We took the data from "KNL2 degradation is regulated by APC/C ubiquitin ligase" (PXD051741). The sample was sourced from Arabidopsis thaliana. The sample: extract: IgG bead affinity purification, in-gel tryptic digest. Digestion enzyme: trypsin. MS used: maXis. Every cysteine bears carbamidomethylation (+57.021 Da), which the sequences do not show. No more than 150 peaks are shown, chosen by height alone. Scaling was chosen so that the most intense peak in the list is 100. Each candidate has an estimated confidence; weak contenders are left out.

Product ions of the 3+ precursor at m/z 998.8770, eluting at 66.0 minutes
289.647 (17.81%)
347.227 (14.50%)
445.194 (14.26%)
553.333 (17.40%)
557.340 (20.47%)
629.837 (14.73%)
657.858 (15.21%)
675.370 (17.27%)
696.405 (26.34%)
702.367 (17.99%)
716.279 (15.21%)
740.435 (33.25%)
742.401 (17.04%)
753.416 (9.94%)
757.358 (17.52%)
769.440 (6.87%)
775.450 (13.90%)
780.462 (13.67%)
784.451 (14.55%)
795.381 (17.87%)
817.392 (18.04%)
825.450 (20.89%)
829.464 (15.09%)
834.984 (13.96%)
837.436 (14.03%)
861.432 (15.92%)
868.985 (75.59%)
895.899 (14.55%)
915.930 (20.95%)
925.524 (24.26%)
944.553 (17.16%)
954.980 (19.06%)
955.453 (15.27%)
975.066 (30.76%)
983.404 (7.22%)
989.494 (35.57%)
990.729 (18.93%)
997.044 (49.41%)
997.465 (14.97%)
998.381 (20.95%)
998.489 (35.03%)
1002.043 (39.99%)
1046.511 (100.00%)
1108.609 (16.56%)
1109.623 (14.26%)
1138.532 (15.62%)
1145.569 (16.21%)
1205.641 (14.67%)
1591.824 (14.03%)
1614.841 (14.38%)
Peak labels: y3 +LSK = 347.227, y9 = 989.494, y10 +G = 1046.511, y11 +V = 1145.569, y12^2 +L = 629.837, y16 = 1614.841, b6 = 696.405, y7-18 = 742.401, y23-17^2 = 1205.641, b7-18 = 775.450
Putative peptide: LINLNQPDLVLFVGEALVGNDAVDQLSK (strong, 90%)
PTMs: none | Elemental formula: C134H220N34O43 | Monoisotopic mass: 2993.6074 Da | Matched intensity: 25% | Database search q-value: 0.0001 | Observed mass: 2993.609 Da